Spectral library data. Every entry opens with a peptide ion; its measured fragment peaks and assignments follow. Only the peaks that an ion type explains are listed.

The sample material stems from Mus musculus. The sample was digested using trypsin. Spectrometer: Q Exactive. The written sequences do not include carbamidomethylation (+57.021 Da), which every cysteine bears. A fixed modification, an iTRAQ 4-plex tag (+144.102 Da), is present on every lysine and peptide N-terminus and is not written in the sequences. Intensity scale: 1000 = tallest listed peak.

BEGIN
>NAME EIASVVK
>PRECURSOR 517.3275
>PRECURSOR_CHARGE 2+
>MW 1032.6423
102.055, 70 [imm. E]
145.108, 263 [intact tag]
246.157, 212 [a1]
274.152, 438 [b1]
291.215, 1000 [y1]
359.240, 133 [a2]
387.235, 149 [b2]
390.283, 387 [y2]
458.273, 173 [b3]
489.352, 104 [y3]
508.324, 54 [prec-H2O^2]
527.294, 123 [b4-H2O]
545.305, 106 [b4]
576.383, 255 [y4]
626.363, 95 [b5-H2O]
647.422, 280 [y5]
760.505, 196 [y6]
END
Chance of being right: 0.99

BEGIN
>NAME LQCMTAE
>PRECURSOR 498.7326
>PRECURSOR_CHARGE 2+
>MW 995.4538
102.055, 149 [imm. E]
104.053, 256 [imm. M]
130.050, 320 [y1-H2O]
133.043, 205 [imm. C(cam)]
145.108, 543 [intact tag]
148.060, 1000 [y1]
201.087, 95 [y2-H2O]
219.098, 415 [y2]
230.198, 118 [a1]
258.193, 263 [b1]
386.252, 623 [b2]
518.288, 360 [a3]
546.283, 982 [b3]
649.328, 143 [a4]
677.324, 229 [b4]
760.361, 482 [b5-H2O]
778.371, 76 [b5]
END
Chance of being right: 0.99

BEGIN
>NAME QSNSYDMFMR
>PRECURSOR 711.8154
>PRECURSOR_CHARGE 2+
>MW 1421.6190
104.053, 91 [imm. M]
112.087, 39 [imm. R-NH3]
120.081, 190 [imm. F]
136.076, 72 [imm. Y]
145.108, 335 [intact tag]
158.092, 113 [y1-NH3]
175.119, 538 [y1]
202.082, 48 [int SN]
245.173, 167 [a1]
251.121, 149 [int MF-CO]
273.168, 280 [b1]
279.098, 44 [int YD]
279.116, 104 [int MF]
289.132, 210 [y2-NH3]
306.159, 92 [y2]
360.200, 41 [b2]
366.129, 88 [int SYD]
394.143, 36 [int DMF]
436.201, 120 [y3-NH3]
446.247, 29 [a3]
453.228, 90 [y3]
474.243, 89 [b3]
480.173, 43 [int NSYD]
533.280, 43 [a4]
543.265, 67 [b4-H2O]
561.276, 103 [b4]
567.245, 50 [y4-NH3]
584.268, 1000 [y4]
682.270, 42 [y5-NH3]
696.344, 30 [a5]
699.296, 97 [y5]
702.810, 32 [prec-H2O^2]
703.304, 163 [prec-NH3^2]
706.328, 42 [b5-H2O]
724.340, 48 [b5]
822.340, 174 [b6-NH3]
839.366, 514 [b6]
862.359, 86 [y6]
949.391, 142 [y7]
953.380, 49 [b7-NH3]
970.406, 111 [b7]
1046.409, 67 [y8-NH3]
1063.434, 132 [y8]
1117.475, 35 [b8]
1132.458, 36 [y9-H2O]
1133.442, 41 [y9-NH3]
1150.465, 553 [y9]
END
Chance of being right: 0.99

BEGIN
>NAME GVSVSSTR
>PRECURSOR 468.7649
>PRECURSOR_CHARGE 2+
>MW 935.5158
112.087, 103 [imm. R-NH3]
145.108, 619 [intact tag]
158.092, 301 [y1-NH3]
174.135, 265 [a1]
175.119, 1000 [y1]
202.130, 559 [b1]
259.140, 203 [y2-NH3]
273.204, 283 [a2]
276.166, 119 [y2]
301.199, 259 [b2]
360.237, 94 [a3]
370.221, 311 [b3-H2O]
388.231, 295 [b3]
433.205, 137 [y4-NH3]
450.230, 228 [y4]
487.300, 192 [b4]
549.298, 183 [y5]
556.320, 144 [b5-H2O]
574.328, 121 [b5]
636.331, 669 [y6]
643.350, 101 [b6-H2O]
735.399, 390 [y7]
END
Chance of being right: 0.99

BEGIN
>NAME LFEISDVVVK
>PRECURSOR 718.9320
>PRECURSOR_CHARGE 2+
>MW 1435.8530
120.081, 145 [imm. F]
145.108, 409 [intact tag]
230.198, 106 [a1]
258.193, 256 [b1]
291.215, 1000 [y1]
390.283, 167 [y2]
405.260, 47 [b2]
489.353, 74 [y3]
506.308, 32 [a3]
534.303, 371 [b3]
588.421, 72 [y4]
790.479, 68 [y6]
849.447, 100 [b6]
903.562, 33 [y7]
1162.648, 38 [y9-NH3]
1179.680, 31 [y9]
END
Chance of being right: 0.99

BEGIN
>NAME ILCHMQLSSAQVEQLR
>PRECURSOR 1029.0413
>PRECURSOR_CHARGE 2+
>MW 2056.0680
101.071, 122 [imm. Q]
110.071, 549 [imm. H]
145.108, 951 [intact tag]
158.092, 231 [y1-NH3]
175.119, 882 [y1]
200.103, 117 [int AQ]
230.197, 462 [a1]
242.150, 114 [int QL]
258.108, 104 [int EQ]
258.193, 844 [b1]
260.106, 204 [int MQ]
269.107, 382 [int HM]
270.100, 170 [int CH-CO]
271.175, 178 [y2-NH3]
287.134, 132 [int SAQ]
288.203, 210 [y2]
298.096, 674 [int CH]
357.177, 199 [int QVE]
371.277, 577 [b2]
374.167, 200 [int SSAQ]
397.164, 172 [int HMQ]
399.232, 105 [y3-NH3]
411.180, 356 [int LCH]
416.261, 634 [y3]
429.137, 312 [int CHM]
503.313, 627 [a3]
531.308, 978 [b3]
545.305, 298 [y4]
557.196, 189 [int CHMQ]
640.373, 849 [a4]
644.373, 219 [y5]
668.367, 834 [b4]
771.412, 191 [a5]
772.431, 246 [y6]
799.407, 369 [b5]
843.474, 219 [y7]
927.466, 405 [b6]
930.499, 420 [y8]
1017.532, 1000 [y9]
1040.546, 115 [b7]
1130.615, 693 [y10]
1241.653, 336 [y11-NH3]
1258.674, 829 [y11]
1389.714, 799 [y12]
1526.776, 342 [y13]
1686.806, 188 [y14]
END
Chance of being right: 0.99